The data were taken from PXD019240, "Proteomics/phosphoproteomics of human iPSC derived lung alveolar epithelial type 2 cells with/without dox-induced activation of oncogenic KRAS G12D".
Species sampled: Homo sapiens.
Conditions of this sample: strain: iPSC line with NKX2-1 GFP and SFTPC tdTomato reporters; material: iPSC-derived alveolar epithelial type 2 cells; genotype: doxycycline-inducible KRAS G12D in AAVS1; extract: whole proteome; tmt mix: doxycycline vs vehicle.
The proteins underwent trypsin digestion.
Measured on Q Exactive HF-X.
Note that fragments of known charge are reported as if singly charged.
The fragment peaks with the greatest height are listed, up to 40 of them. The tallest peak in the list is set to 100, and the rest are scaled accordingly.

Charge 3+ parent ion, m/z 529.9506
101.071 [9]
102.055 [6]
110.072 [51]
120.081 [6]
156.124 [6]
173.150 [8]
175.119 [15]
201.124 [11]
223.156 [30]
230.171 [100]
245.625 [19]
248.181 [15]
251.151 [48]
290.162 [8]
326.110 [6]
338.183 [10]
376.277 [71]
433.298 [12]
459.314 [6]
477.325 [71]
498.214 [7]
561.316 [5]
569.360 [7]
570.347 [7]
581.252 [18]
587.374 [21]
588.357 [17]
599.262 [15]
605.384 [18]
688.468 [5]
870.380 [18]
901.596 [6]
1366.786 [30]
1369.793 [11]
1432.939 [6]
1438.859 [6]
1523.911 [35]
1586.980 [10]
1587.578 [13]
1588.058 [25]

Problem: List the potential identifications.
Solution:
  HLSC[Carbamidomethyl]TVGDLQTK[TMT6plex]	confident, 99%

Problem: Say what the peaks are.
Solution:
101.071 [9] [immonium Q]
102.055 [6] [n/a]
110.072 [51] [immonium H]
120.081 [6] [n/a]
156.124 [6] [n/a]
173.150 [8] [n/a]
175.119 [15] [n/a]
201.124 [11] [int LS]
223.156 [30] [a2]
230.171 [100] [whole tag]
245.625 [19] [n/a]
248.181 [15] [n/a]
251.151 [48] [b2]
290.162 [8] [n/a]
326.110 [6] [n/a]
338.183 [10] [b3]
376.277 [71] [y1]
433.298 [12] [n/a]
459.314 [6] [y2-18]
477.325 [71] [y2]
498.214 [7] [b4]
561.316 [5] [n/a]
569.360 [7] [n/a]
570.347 [7] [n/a]
581.252 [18] [b5-18]
587.374 [21] [y3-18]
588.357 [17] [y3-17]
599.262 [15] [b5]
605.384 [18] [y3]
688.468 [5] [n/a]
870.380 [18] [b8]
901.596 [6] [n/a]
1366.786 [30] [n/a]
1369.793 [11] [n/a]
1432.939 [6] [n/a]
1438.859 [6] [n/a]
1523.911 [35] [n/a]
1586.980 [10] [n/a]
1587.578 [13] [n/a]
1588.058 [25] [n/a]

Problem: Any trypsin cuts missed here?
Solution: The peptide contains none.

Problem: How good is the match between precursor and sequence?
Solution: The deviation from the calculated m/z of 529.9503 is +0.7 ppm.